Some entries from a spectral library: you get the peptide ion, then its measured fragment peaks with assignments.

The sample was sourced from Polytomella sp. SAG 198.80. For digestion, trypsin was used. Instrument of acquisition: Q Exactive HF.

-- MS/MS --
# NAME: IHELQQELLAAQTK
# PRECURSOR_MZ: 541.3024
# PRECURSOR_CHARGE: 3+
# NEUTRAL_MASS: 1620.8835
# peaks
110.072   0.18 imm. H, 120.081   0.16, 129.102   0.23 y1-H2O, 130.086   0.07 y1-NH3
136.076   0.24, 147.113   0.18 y1, 159.091   0.12, 167.085   0.07
169.097   0.17, 171.113   0.07, 175.119   0.18, 201.123   0.11
209.129   0.08, 214.118   0.12, 217.136   0.12, 226.119   0.07
237.123   0.16, 246.128   0.16, 251.150   0.11 b2, 254.150   0.08
260.197   0.06, 261.157   0.08, 265.118   0.12, 272.171   0.07
274.122   0.07, 282.181   0.22, 298.140   0.08, 311.172   0.07 b5++
317.219   0.10, 324.131   0.09, 359.192   0.10 y3-NH3, 380.192   0.21 b3
439.261   0.07, 447.256   0.10 y4, 480.269   0.14, 483.263   0.15
493.279   0.15 b4, 503.226   0.11, 510.300   0.15, 518.290   0.29 y5
530.293   0.30, 591.318   0.16, 598.311   0.13, 600.346   0.92
621.331   0.42 b5, 631.377   0.61 y6, 636.345   0.28, 638.344   0.35
666.295   0.13, 703.351   0.27, 716.382   0.57, 719.366   0.72
737.357   0.54, 741.837   0.22, 749.386   0.64 b6, 750.408   0.28
767.389   1.00, 822.414   0.27, 832.389   0.26, 835.409   0.31
853.444   0.36, 866.454   0.42, 908.434   0.61, 937.493   0.84
Conf.: 99%

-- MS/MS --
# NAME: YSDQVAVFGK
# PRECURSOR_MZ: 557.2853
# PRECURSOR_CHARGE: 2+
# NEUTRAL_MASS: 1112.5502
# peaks
110.072   0.15, 120.081   0.23 imm. F, 129.102   0.39 y1-H2O, 130.086   0.16 y1-NH3
136.076   0.75 imm. Y, 147.113   0.31 y1, 171.149   0.42, 175.119   0.24
199.144   0.18, 201.123   0.21, 204.134   0.21 y2, 223.107   0.30 a2
229.118   0.22, 234.145   0.19, 244.093   0.13, 248.161   0.16
251.103   0.13 b2, 258.144   0.16, 275.171   0.21, 297.157   0.13
307.143   0.34, 333.214   0.16, 343.161   0.16 internal DQV, 351.202   0.65 y3
385.151   0.14, 388.255   0.29, 403.162   0.15, 414.197   0.25 internal DQVA
442.277   0.14, 450.271   0.28 y4, 496.269   0.21, 498.792   0.13
501.230   0.28, 521.308   0.68 y5, 529.312   0.23, 537.262   0.15
548.217   0.17, 551.330   0.14, 566.225   0.16, 579.323   0.19
583.303   0.23, 588.371   0.25, 620.380   0.19 y6, 625.360   0.16
637.333   0.41, 666.364   0.35, 672.266   0.58, 699.352   0.15
709.382   0.22, 725.422   0.54, 731.406   0.37 y7-NH3, 735.339   0.18
751.371   1.00, 756.331   0.16, 771.330   0.82, 787.398   0.85
799.322   0.25, 826.474   0.57, 863.447   0.68, 882.404   0.55
898.435   0.40, 916.436   0.64, 950.487   0.55 y9, 999.437   0.74
Conf.: 99%

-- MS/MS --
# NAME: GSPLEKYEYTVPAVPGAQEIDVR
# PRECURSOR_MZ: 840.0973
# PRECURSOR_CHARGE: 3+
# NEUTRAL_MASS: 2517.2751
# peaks
169.097   0.03 internal PA, 268.165   0.02 internal VPA, 274.186   0.06 y2, 340.186   0.01 internal PLE
484.239   0.02 b5, 492.758   0.08 y9++, 502.297   0.01 y4, 503.744   0.02
575.777   0.01 b10-H2O++, 612.329   0.01 b6, 631.338   0.02 y5, 711.324   0.06
757.384   0.01 b7-H2O, 759.392   0.04 y6, 766.378   0.02, 775.399   0.03 b7
784.386   0.02, 810.394   0.02, 830.433   0.04 y7, 887.453   0.11 y8
904.439   0.04 b8, 923.454   0.02, 967.481   0.03 y9-NH3, 978.491   0.02
984.508   1.00 y9, 1006.487   0.03, 1024.496   0.03, 1067.501   0.04 b9
1083.575   0.05 y10, 1105.545   0.02, 1123.560   0.05, 1150.537   0.08 b10-H2O
1154.612   0.04 y11, 1168.552   0.05 b10, 1249.610   0.09 b11-H2O, 1251.665   0.48 y12
1267.619   0.12 b11
Conf.: 99%

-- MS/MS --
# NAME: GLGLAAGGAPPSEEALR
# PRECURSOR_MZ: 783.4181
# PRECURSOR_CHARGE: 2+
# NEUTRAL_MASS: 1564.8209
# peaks
228.134   0.02 b3, 270.144   0.01, 299.171   0.02, 313.223   0.02 a4
341.218   0.01 b4, 367.233   0.01, 370.207   0.02, 384.260   0.04 a5
412.254   0.02 b5, 438.270   0.03, 449.733   0.03 y8++, 455.298   0.03 a6
483.289   0.01 b6, 487.217   0.02, 537.274   0.01, 579.319   0.01 b8-H2O
584.269   0.02, 586.298   0.03, 591.303   0.02, 591.639   0.03
597.327   0.01 b8, 604.292   0.01, 623.344   0.01, 623.658   0.02
623.989   0.02, 640.372   0.02 a9, 643.350   0.02, 650.360   0.05 b9-H2O
668.366   0.01 b9, 694.333   0.02, 699.344   0.02, 704.343   0.01 y6
715.434   0.06, 718.373   0.01, 749.364   0.02, 762.364   0.04
801.397   0.04 y7, 807.417   0.01, 837.925   0.03, 838.425   0.04
864.393   0.02, 880.431   0.05, 886.460   0.23, 898.462   1.00 y8
934.981   0.21, 969.500   0.11 y9, 979.422   0.04, 1026.518   0.27 y10
1057.476   0.03, 1064.516   0.03, 1067.518   0.06, 1083.542   0.82 y11
1151.557   0.11, 1154.575   0.72 y12, 1165.470   0.16, 1225.618   0.48 y13
1264.555   0.06, 1285.695   0.06, 1324.630   0.05
Conf.: 99%

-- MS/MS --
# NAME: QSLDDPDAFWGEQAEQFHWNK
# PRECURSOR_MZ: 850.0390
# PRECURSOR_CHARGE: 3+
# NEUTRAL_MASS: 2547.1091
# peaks
159.090   0.06 imm. W, 261.154   0.04 y2, 284.124   0.07 internal PDA, 311.164   0.03 b3-H2O
387.130   0.03, 403.196   0.05, 427.180   0.04 b4-NH3, 431.188   0.05 internal PDAF
447.231   0.11 y3, 541.222   0.23 b5-H2O, 566.276   0.03 y4-H2O, 584.292   0.21 y4
616.290   0.04, 661.247   0.03, 664.371   0.03, 674.292   0.03 internal PDAFWG
695.498   0.03, 731.358   0.12 y5, 753.299   0.14 b7-H2O, 771.330   0.09 y12-H2O++
776.334   0.04, 780.348   0.06 y12++, 786.399   0.07, 790.335   0.11
803.327   0.04, 824.333   0.14 b8-H2O, 829.363   0.04, 841.385   0.12
853.878   0.06 y13++, 859.414   0.17 y6, 866.422   0.07, 889.411   0.07 y14++
899.401   0.04, 903.446   0.03, 910.384   0.04, 913.393   0.05
927.393   0.12, 943.409   0.07, 961.480   0.04, 971.408   0.31 b9-H2O
988.445   0.29 y7, 995.439   0.16 y16++, 1000.450   0.08, 1020.430   0.04
1042.468   0.06 y8-NH3, 1059.497   0.34 y8, 1062.550   1.00, 1085.467   0.10
1099.524   0.06, 1113.463   0.20, 1115.967   0.10, 1133.585   0.29
1166.497   0.12, 1170.514   0.13 y9-NH3, 1187.543   0.18 y9, 1211.580   0.15
1299.550   0.09 y10-NH3, 1316.588   0.16 y10, 1321.543   0.10, 1356.596   0.19 y11-NH3
1373.614   0.96 y11, 1542.668   0.18, 1559.691   0.72 y12, 1706.769   0.18 y13
Conf.: 99%

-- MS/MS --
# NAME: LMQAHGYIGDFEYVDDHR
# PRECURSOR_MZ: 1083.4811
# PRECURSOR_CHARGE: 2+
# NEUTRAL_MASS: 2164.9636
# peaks
110.071   0.01 imm. H, 175.118   0.02 y1, 294.166   0.01 y2-H2O, 312.175   0.28 y2
358.148   0.02 internal HGY, 373.186   0.05 b3, 427.201   0.04 y3, 444.222   0.02 b4
471.232   0.01 internal HGYI, 518.230   0.03, 536.258   0.01, 542.232   0.01 y4
553.289   0.08 a5, 581.285   0.05 b5, 610.315   0.01, 638.301   0.09 b6
641.284   0.02, 773.372   0.07 a7, 801.369   0.15 b7, 804.356   0.08 y6
813.346   0.06, 861.871   0.12 y14++, 914.450   0.05 b8, 952.420   0.05 y16-H2O++
1080.472   0.38 y8, 1234.507   0.08 y10-H2O, 1252.513   0.62 y10, 1365.593   0.36 y11
1528.648   0.28 y12, 1585.679   1.00 y13, 1722.721   0.28 y14, 1854.749   0.19
Conf.: 99%